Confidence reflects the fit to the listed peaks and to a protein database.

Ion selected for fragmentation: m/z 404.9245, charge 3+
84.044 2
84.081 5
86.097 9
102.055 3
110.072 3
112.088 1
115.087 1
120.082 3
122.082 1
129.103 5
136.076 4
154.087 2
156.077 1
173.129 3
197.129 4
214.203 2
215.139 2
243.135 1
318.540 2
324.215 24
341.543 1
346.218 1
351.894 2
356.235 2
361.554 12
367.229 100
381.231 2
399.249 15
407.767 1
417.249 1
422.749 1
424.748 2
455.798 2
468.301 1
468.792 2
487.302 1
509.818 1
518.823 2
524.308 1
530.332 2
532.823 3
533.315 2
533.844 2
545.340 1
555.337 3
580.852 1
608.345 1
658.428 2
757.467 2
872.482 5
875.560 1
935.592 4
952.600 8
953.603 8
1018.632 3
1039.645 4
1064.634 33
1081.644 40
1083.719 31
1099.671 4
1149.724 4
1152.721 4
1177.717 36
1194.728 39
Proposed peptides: {"EIRRKLREL": "50%", "ELRRKIREL": "50%"}
Observed mass: 1211.752 Da
Annotated peaks (best match):
84.044,Imm-E-H2O
84.081,Imm-K-NH3
86.097,Imm-L/I
102.055,a1+
112.088,Imm-R-NH3
215.139,a2+
243.135,b2+
324.215,y7+++
381.231,b3-H2O+
399.249,precursor-NH3+++
407.767,y6++
417.249,y3+
468.301,b7-NH3++
530.332,y4+
532.823,b8-NH3++
533.844,y8-NH3++
555.337,b4+
658.428,y5+
935.592,b7-NH3+
953.603,y7-NH3+
1064.634,b8-NH3+
1083.719,y8+

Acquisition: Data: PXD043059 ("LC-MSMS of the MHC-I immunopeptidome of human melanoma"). The origin of the sample is Homo sapiens. The sample: extract: MHC class I immunoprecipitated peptides. The workflow contained no protease digestion step. Note that the instrument was orbitrap.